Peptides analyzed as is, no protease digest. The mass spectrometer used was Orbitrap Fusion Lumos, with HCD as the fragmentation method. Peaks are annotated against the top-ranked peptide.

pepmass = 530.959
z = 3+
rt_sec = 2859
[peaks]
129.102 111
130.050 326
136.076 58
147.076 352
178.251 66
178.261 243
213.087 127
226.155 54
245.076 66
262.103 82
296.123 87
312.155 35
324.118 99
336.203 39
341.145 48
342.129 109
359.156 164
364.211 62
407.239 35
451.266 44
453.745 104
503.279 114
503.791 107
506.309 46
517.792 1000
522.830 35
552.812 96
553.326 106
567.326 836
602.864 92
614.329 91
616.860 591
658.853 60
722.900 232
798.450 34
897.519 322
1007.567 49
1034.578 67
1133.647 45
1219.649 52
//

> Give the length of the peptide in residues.
14 residues.

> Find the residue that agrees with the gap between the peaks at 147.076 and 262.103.
The peaks are 115.027 apart, matching aspartate (D) with residue mass 115.027.

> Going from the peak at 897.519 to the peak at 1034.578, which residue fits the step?
A residue mass of 137.059, that of histidine (H), matches the observed gap of 137.059.

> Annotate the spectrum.
147.076 (y1 +Q); 262.103 (y2 +D); 359.156 (y3 +P); 226.155 (b2 +KP); 451.266 (b4 +PQ); 614.329 (b5 +Y); 364.211 (b6(2+) +I); 798.450 (b7 +A); 897.519 (b8 +V); 1034.578 (b9 +H); 517.792 (b9(2+)); 1133.647 (b10 +V); 567.326 (b10(2+)); 616.860 (b11(2+) +V); 722.900 (b13(2+) +PD); 130.050 (y1-17); 245.076 (y2-17); 341.145 (y3-18); 342.129 (y3-17); 213.087 (int(PD)); 312.155 (int(VPD)); 336.203 (int(VHV)); 407.239 (int(AVHV)); 136.076 (imm. Y)

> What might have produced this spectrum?
KPPQYIAVHVVPDQ - secure

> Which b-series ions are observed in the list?
b2, b4, b5, b6, b7, b8, b9, b10, b11 and b13.

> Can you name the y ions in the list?
y1, y2 and y3.

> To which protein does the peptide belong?
Macrophage migration inhibitory factor (MIF, P14174), residues 33 to 46.